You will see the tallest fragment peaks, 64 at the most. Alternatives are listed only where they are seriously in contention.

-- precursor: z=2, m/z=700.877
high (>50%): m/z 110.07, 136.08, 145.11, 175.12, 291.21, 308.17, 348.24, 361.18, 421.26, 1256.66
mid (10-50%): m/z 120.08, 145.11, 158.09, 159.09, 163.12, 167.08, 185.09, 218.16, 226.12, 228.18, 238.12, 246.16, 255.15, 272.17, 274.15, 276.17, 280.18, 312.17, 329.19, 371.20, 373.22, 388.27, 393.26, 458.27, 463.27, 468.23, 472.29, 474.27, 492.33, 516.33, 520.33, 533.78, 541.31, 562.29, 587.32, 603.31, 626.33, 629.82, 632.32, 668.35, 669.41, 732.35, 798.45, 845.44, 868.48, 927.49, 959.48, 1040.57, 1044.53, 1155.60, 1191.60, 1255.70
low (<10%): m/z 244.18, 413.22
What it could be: {"[iTRAQ4plex]-TDLEELNLGPR": 0.99}
Mods: an iTRAQ 4-plex tag on the N-terminus | Monoisotopic mass: 1399.7429 Da | Bonds covered: 10 of 10 | Measured neutral mass: 1399.739 Da
Interpreted peaks: 145.11: intact tag; 361.18: b2; 175.12: y1; 246.16: b1; 1040.57: y9; 1155.60: y10; 798.45: y7; 927.49: y8; 218.16: a1; 255.15: y2-17; 669.41: y6; 732.35: b5; 603.31: b4; 312.17: y3-17; 158.09: y1-17; 474.27: b3; 845.44: b6; 272.17: y2; 329.19: y3; 959.48: b7

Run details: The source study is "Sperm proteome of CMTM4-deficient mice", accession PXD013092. The sample was taken from Mus musculus. Sample conditions: material: sperm; itraq mix: Cmtm4 knockout and wild type. The sample was digested using trypsin. Instrument used: Q Exactive.